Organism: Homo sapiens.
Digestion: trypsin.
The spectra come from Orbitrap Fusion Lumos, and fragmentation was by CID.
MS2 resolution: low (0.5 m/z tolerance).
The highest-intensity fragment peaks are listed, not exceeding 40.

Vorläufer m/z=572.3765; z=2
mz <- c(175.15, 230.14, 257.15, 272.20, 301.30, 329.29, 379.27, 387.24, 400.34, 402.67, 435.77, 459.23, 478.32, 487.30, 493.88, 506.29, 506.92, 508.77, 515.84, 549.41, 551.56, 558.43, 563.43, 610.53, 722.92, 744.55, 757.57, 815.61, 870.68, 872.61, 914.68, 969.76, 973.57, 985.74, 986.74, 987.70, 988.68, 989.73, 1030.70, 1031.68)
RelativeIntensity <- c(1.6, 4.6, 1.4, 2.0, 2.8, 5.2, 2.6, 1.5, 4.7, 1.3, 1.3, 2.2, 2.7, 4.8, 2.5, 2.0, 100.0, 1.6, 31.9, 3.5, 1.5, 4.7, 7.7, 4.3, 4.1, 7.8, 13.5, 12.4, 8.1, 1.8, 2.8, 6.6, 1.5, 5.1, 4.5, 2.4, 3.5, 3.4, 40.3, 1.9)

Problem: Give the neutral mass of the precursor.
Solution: 1142.738 Da, where the mass equals 2 times (m/z − 1.00728).

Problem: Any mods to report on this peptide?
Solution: Yes, this peptide has a TMT 6/10/11-plex tag on the N-terminus.

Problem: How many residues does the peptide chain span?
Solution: Number of residues: 8.

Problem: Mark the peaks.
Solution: 744.55: y6; 815.61: y7 +A; 329.29: b1 +[TMT6plex]-V; 400.34: b2 +A; 610.53: b4 +PL; 757.57: b5 +F; 870.68: b6 +L; 969.76: b7 +V; 301.30: a1; 563.43: precursor-H2O++

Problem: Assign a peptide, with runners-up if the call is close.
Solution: [TMT6plex]-VAPLFLVR, 99%

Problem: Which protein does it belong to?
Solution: ATPase family AAA domain-containing protein 5 (ATAD5, Q96QE3), residues 794 to 801.

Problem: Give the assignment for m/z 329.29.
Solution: The identity of the m/z 329.29 peak is b1: the first residue (V), charge 1+.

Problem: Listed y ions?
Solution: y6 and y7.

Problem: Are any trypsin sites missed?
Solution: The peptide contains none.